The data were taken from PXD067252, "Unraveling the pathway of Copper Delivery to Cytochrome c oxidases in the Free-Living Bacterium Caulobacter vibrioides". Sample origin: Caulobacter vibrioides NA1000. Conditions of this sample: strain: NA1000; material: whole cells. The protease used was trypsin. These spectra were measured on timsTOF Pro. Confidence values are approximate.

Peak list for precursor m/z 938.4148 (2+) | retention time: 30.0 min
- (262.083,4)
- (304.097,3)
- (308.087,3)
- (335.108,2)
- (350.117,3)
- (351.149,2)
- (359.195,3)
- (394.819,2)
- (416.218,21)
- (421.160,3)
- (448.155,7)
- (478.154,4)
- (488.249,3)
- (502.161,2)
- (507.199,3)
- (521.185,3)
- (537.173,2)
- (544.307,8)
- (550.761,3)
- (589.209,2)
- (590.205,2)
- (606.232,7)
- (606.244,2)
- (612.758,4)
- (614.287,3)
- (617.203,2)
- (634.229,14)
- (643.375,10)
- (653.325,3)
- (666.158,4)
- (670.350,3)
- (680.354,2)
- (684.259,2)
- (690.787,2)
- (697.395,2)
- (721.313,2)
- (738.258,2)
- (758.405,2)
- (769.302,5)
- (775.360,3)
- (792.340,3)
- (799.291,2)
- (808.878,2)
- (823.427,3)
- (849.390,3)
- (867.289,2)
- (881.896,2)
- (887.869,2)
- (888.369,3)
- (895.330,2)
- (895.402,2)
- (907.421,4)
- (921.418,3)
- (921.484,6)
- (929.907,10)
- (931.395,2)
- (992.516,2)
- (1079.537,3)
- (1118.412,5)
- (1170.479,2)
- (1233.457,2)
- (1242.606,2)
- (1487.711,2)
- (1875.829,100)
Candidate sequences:
* NM(+15.99)EGWYSAYDVKPGDK: very high, 99%
Modifications: oxidation on M2 | Precursor mass error: +0.3 ppm | Matched intensity: 64% | Cleavages seen: 10 of 15 | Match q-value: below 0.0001 | Neutral mass: 1874.815 Da | Order not shown by the fragments: N1-M2, E3-G4, P13-K16
Matched peaks:
- (262.083,4) "b2+"
- (304.097,3) "unknown"
- (308.087,3) "unknown"
- (335.108,2) "unknown"
- (350.117,3) "unknown"
- (351.149,2) "unknown"
- (359.195,3) "unknown"
- (394.819,2) "unknown"
- (416.218,21) "y4+"
- (421.160,3) "unknown"
- (448.155,7) "b4+"
- (478.154,4) "unknown"
- (488.249,3) "y9-NH3++"
- (502.161,2) "unknown"
- (507.199,3) "unknown"
- (521.185,3) "unknown"
- (537.173,2) "unknown"
- (544.307,8) "y5+"
- (550.761,3) "unknown"
- (589.209,2) "unknown"
- (590.205,2) "unknown"
- (606.232,7) "a5+"
- (606.244,2) "unknown"
- (612.758,4) "unknown"
- (614.287,3) "unknown"
- (617.203,2) "b5-NH3+"
- (634.229,14) "b5+"
- (643.375,10) "y6+"
- (653.325,3) "unknown"
- (666.158,4) "unknown"
- (670.350,3) "unknown"
- (680.354,2) "unknown"
- (684.259,2) "unknown"
- (690.787,2) "unknown"
- (697.395,2) "unknown"
- (721.313,2) "unknown"
- (738.258,2) "unknown"
- (758.405,2) "y7+"
- (769.302,5) "unknown"
- (775.360,3) "unknown"
- (792.340,3) "unknown"
- (799.291,2) "unknown"
- (808.878,2) "unknown"
- (823.427,3) "unknown"
- (849.390,3) "unknown"
- (867.289,2) "b7-NH3+"
- (881.896,2) "unknown"
- (887.869,2) "unknown"
- (888.369,3) "unknown"
- (895.330,2) "unknown"
- (895.402,2) "unknown"
- (907.421,4) "unknown"
- (921.418,3) "unknown"
- (921.484,6) "y8+"
- (929.907,10) "prec-NH3++"
- (931.395,2) "unknown"
- (992.516,2) "y9+"
- (1079.537,3) "y10+"
- (1118.412,5) "b9+"
- (1170.479,2) "unknown"
- (1233.457,2) "b10+"
- (1242.606,2) "y11+"
- (1487.711,2) "unknown"
- (1875.829,100) "prec+"